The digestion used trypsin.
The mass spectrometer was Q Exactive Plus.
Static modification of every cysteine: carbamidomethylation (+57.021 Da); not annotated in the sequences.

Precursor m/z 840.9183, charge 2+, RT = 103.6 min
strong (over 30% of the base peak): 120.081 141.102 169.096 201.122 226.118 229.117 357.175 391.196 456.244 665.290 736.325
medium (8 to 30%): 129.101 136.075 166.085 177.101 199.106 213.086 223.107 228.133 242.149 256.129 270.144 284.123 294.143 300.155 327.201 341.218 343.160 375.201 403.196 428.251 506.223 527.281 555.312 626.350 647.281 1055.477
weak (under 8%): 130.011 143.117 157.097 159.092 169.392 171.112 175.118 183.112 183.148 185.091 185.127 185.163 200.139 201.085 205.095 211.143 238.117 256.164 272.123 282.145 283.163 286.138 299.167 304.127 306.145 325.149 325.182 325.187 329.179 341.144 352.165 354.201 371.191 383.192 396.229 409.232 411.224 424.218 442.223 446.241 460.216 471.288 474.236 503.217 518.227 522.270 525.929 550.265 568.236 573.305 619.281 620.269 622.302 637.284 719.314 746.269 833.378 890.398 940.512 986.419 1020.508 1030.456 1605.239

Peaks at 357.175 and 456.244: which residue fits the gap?
Here the gap is 99.069, a match for valine (V) with its residue mass of 99.068.

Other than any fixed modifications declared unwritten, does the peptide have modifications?
None to report.

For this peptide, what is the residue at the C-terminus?
It is phenylalanine (F).

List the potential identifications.
DLAGVVAPTGFFDPAGF
P(correct): 99%

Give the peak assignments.
120.081 [imm F]; 166.085 [y1]; 201.122 [a2]; 205.095 [y2-H2O]; 223.107 [y2]; 226.118 [PAG internal]; 228.133 [AGV internal]; 229.117 [b2]; 238.117 [PTG-H2O internal]; 242.149 [LAG internal]; 256.129 [PTG internal]; 256.164 [GVV internal]; 270.144 [APT internal]; 282.145 [b3-H2O]; 284.123 [DPA internal]; 294.143 [y3]; 300.155 [b3]; 306.145 [TGF internal]; 327.201 [AGVV internal]; 329.179 [a4]; 341.144 [DPAG internal]; 341.218 [LAGV internal]; 352.165 [GFF internal]; 357.175 [b4]; 391.196 [y4]; 403.196 [PTGF internal]; 428.251 [a5]; 456.244 [b5]; 506.223 [y5]; 550.265 [PTGFF internal]; 555.312 [b6]; 626.350 [b7]; 665.290 [PTGFFD internal]; 1055.477 [y10]